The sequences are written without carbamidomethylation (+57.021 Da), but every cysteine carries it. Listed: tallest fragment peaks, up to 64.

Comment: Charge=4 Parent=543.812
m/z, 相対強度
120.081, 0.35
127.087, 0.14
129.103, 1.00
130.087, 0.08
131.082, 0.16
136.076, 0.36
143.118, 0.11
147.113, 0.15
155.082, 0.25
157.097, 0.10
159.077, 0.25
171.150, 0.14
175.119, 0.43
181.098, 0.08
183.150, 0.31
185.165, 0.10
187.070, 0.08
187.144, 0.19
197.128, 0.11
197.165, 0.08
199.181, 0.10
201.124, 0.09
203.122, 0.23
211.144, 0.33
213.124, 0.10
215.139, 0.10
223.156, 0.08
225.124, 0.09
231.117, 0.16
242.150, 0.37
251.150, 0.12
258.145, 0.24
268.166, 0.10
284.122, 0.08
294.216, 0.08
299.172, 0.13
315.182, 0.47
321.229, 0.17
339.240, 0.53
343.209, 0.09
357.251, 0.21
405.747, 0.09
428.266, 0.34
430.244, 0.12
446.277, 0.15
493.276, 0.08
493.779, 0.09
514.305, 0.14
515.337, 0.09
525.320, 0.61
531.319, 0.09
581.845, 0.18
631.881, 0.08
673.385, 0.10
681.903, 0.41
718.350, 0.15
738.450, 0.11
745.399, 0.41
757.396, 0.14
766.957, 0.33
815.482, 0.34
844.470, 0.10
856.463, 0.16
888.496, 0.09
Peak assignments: 175.12 is y1 +R; 531.32 is y9++; 581.85 is y10++ +T; 681.90 is y12++ +TV; 738.45 is y13++ +I; 766.96 is y14++ +G; 815.48 is y15++ +P; 159.08 is b2 +SA; 258.15 is b3 +V; 673.39 is y12-NH3++; 131.08 is a2; 268.17 is internal PGI; 284.12 is internal GEP
Sequence: SAVVGEPGITVTHLAVNRVPR
Certainty: very likely
Next best: none in contention
Mods: none
Monoisotopic mass: 2171.2175 Da
Share of listed intensity explained: 22%
Cleavages seen: 9 of 20
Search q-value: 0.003
Observed mass: 2171.219 Da
Cleavage: one end was not made by the enzyme

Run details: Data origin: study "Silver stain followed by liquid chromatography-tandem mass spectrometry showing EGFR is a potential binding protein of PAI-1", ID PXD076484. Taxonomy: Homo sapiens. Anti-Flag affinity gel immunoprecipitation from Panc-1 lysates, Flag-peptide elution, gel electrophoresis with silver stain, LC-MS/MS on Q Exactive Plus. Peptides were generated by digestion with trypsin. Peptides were fragmented with HCD and the spectra were recorded on Q Exactive Plus.